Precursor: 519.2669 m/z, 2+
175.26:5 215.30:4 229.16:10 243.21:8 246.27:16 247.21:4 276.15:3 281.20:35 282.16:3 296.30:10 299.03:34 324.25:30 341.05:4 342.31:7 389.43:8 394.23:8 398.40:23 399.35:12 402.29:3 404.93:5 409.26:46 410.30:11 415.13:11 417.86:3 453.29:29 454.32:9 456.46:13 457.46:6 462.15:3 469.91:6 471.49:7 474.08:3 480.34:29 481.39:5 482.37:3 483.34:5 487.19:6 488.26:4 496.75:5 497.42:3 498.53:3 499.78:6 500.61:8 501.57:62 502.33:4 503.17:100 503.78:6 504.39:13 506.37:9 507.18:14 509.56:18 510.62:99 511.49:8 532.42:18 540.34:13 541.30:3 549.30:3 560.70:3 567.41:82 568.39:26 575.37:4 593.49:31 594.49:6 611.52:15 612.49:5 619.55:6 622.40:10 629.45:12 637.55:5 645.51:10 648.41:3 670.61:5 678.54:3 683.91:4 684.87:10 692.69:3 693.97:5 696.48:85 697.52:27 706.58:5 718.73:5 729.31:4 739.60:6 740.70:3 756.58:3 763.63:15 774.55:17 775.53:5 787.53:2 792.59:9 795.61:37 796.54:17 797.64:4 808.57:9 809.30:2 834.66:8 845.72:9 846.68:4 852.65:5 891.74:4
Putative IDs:
  ELVESAYAR (99%)
Elemental formula: C45H72N12O16
Error: +0.3 ppm
Explained intensity: 49%
Backbone bonds with an ion: 7 of 8
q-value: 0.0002
Source protein: AAA+ ATPase domain-containing protein (SELMODRAFT_139726, D8QR57)
Position in protein: 576-584
Organism: Selaginella moellendorffii
Observed mass: 1036.519 Da
Order not shown by the fragments: E1-L2
Peaks accounted for:
* 510.62 = precursor-18^2
* 696.48 = y6
* 567.41 = y5
* 409.26 = y3
* 795.61 = y7
* 324.25 = b3-18
* 480.34 = y4
* 453.29 = b4-18
* 697.52 = y6+i
* 568.39 = y5+i
* 398.40 = y7^2
* 774.55 = b7-18
* 796.54 = y7+i
* 246.27 = y2
* 540.34 = b5-18
* 629.45 = b6
* 410.30 = y3+i
* 792.59 = b7
* 454.32 = b4-18+i
* 243.21 = b2
* 342.31 = b3
* 471.49 = b4
* 481.39 = y4+i
* 775.53 = b7-18+i
* 175.26 = y1
* 215.30 = a2
* 541.30 = b5-18+i

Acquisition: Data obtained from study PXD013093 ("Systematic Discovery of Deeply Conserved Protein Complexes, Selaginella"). Derived from Selaginella moellendorffii. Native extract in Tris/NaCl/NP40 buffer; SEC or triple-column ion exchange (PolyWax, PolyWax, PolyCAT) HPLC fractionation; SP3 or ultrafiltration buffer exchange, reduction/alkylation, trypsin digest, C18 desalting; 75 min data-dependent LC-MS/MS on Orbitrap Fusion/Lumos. Conditions of this sample: run type: fraction series; material: green tissue; extract: native protein extract, size exclusion chromatography; fraction: SEC fraction 03. The peptides come from proteins digested with trypsin. What were the spectra measured on? Orbitrap Fusion Lumos. Fragment masses are of low resolution, good to about 0.5 m/z.